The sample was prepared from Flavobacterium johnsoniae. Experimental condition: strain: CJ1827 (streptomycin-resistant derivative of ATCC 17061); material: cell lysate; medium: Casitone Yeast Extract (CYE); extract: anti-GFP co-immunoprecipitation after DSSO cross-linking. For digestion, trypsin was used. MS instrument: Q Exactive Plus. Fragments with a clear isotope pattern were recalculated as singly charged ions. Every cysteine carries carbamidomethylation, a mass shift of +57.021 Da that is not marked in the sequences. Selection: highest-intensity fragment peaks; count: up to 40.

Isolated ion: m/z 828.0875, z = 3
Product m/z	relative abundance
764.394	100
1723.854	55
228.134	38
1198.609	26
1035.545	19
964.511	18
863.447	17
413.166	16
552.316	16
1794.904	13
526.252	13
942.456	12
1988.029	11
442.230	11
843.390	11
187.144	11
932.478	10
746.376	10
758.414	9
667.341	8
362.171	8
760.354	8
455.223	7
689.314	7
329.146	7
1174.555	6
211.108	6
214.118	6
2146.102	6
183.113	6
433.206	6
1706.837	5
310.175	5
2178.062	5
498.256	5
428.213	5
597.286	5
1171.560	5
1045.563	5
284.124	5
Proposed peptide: INVDVFAPGEEIYATVPN[Deamidated]NKYK (firm)
PTMs: deamidation on N18; Formula: C114H172N26O36; Backbone bonds with an ion: 12 of 21; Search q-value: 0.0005; Neutral mass: 2481.241 Da; Stretches of unproven order: I1-N2, V3-D4, V5-F6, P8-E11, T15-V16, N19-K20, Y21-K22
Labelled peaks: y2 = 310.175, y4 = 552.316, y5 = 667.341, y6 = 764.394, y8 = 964.511, y9 = 1035.545, y10 = 1198.609, y15 = 1723.854, y16 = 1794.904, b2 = 228.134, b4 = 442.230, b11 = 1171.560, y15-NH3 = 1706.837, b2-NH3 = 211.108, int NV = 214.118, int PGE = 284.124, int NVD = 329.146, int DVF = 362.171, int PGEE = 413.166, int NVDV = 428.213, int DVFA = 433.206, int PN[Deamidated]NK = 455.223, int PGEEI = 526.252, int PGEEIY = 689.314